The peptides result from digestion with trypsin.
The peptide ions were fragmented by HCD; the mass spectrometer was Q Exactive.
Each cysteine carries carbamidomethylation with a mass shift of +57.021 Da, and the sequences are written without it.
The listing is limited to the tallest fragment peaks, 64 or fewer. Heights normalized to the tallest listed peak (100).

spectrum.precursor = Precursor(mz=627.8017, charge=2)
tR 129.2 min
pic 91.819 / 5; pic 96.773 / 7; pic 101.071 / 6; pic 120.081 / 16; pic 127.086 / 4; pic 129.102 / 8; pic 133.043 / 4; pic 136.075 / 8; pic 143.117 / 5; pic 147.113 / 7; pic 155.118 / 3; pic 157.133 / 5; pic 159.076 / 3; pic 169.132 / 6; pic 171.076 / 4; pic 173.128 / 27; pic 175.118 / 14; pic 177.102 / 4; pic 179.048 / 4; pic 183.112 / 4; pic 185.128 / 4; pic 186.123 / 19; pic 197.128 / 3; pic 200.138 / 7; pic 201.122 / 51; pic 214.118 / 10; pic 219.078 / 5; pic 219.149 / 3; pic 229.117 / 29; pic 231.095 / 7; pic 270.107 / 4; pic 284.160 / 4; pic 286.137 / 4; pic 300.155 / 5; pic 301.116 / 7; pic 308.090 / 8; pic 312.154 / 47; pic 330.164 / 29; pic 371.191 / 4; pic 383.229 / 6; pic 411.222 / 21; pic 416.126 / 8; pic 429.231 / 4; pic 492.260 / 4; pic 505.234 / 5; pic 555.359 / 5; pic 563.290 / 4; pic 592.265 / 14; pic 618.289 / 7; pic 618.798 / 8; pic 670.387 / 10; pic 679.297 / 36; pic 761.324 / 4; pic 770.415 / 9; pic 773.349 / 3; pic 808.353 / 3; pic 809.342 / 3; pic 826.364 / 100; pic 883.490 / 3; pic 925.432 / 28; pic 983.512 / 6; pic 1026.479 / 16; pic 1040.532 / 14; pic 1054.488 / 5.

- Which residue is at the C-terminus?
  It is arginine (R).

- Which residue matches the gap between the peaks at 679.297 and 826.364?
  A difference of 147.067 is observed; it matches phenylalanine (F), residue mass 147.068.

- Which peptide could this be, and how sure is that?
  DLTVFSSNSER
How sure: high, 99%
Other contenders: none

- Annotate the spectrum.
  y(7)	826.364
a(2)	201.122
b(3)-H2O	312.154
y(6)	679.297
b(2)	229.117
b(3)	330.164
y(8)	925.432
b(4)-H2O	411.222
immonium F	120.081
y(9)	1026.479
y(1)	175.118
y(5)	592.265
prec-H2O^2	618.798
y(4)	505.234
b(4)	429.231
y(7)-NH3	809.342
y(7)-H2O	808.353